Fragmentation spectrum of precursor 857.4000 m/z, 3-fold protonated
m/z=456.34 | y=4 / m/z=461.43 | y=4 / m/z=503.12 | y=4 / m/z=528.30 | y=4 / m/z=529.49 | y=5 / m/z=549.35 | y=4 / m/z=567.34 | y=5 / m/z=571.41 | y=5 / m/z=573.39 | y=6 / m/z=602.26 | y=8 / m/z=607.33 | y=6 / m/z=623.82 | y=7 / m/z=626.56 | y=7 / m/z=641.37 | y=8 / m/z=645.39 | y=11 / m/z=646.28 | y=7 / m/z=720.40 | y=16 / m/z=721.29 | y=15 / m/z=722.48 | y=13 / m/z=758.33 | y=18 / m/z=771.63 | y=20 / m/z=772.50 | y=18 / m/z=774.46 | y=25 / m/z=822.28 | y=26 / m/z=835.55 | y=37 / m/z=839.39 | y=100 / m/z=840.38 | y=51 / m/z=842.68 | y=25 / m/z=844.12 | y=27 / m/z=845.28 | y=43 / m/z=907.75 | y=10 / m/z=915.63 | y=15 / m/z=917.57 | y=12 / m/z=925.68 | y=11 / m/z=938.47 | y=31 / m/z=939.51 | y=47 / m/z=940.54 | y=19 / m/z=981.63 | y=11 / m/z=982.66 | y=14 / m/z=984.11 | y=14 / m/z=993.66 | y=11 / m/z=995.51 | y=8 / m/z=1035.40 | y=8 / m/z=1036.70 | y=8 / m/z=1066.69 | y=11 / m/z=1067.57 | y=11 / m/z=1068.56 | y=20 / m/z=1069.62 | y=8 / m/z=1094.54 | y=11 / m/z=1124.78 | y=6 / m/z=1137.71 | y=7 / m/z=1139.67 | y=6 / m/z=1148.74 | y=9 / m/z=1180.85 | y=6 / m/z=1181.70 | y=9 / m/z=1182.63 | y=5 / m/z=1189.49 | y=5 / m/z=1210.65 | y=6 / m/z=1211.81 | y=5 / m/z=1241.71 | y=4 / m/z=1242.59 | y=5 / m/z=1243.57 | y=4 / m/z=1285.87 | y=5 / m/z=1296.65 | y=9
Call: LC(cam)YVALDFEQEM(ox)ATAASSSSLEK(+4)
How sure: 0.75
Competing matches: anything else (0.25)
Neutral mass: 2569.178 Da
Matched peaks: 528.30 = y11^2+ | 549.35 = y5-18 | 567.34 = y5 | 607.33 = b5 | 720.40 = b6 | 758.33 = b12^2+ | 835.55 = b7 | 915.63 = b16^2+ | 982.66 = y18^2+ or b8 | 993.66 = b18-18^2+ | 1210.65 = b22^2+

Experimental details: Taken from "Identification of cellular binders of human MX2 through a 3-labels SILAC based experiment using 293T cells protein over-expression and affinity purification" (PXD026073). Sample origin: Homo sapiens. Recorded for this sample: strain: 293T; material: cell lysate; extract: streptavidin affinity purification. Proteins were digested with trypsin. Instrument for these spectra: LTQ Orbitrap Velos. Fragments were measured at unit resolution, so match them within 0.5 m/z.